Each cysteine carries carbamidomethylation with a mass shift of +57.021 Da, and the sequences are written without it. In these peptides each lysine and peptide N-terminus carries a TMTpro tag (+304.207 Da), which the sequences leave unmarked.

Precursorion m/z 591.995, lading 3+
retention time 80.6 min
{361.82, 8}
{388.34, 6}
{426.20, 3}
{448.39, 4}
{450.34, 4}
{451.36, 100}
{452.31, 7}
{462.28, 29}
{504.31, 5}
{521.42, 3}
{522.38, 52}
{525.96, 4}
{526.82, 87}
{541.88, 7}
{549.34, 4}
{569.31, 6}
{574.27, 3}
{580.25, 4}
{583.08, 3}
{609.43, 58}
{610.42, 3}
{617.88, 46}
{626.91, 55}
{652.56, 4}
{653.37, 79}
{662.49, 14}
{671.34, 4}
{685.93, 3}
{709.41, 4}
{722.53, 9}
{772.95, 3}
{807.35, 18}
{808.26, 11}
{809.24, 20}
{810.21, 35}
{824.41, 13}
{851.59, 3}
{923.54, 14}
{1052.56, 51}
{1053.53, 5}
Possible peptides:
- MICDVEISAK - 0.99
Share of listed intensity explained: 82% | Bond coverage: 8 of 9 | Residues the ladder does not order: M1-I2
Annotation:
* 361.82 = y(4)^2
* 426.20 = y(5)^2
* 451.36 = y(1)
* 452.31 = y(1)+i
* 462.28 = b(5)^2
* 504.31 = y(2)-H2O
* 521.42 = a(2)
* 522.38 = y(2)
* 526.82 = b(6)^2
* 549.34 = b(2)
* 609.43 = y(3)
* 610.42 = y(3)+i
* 617.88 = b(8)-H2O^2
* 626.91 = b(8)^2
* 653.37 = b(9)-H2O^2
* 662.49 = b(9)^2
* 709.41 = b(3)
* 722.53 = y(4)
* 824.41 = b(4)
* 851.59 = y(5)
* 923.54 = b(5)
* 1052.56 = b(6)
* 1053.53 = b(6)+i

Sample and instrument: The sample originates from Homo sapiens. Sample details: strain: HEK293T; material: cell lysate, soluble fraction after heating; treatment: thermal gradient 42-62 °C (PISA); fraction: 3. Protein cleavage by trypsin. Tandem mass spectra were obtained on Orbitrap Eclipse by means of CID fragmentation. Fragment tolerance: 0.5 m/z.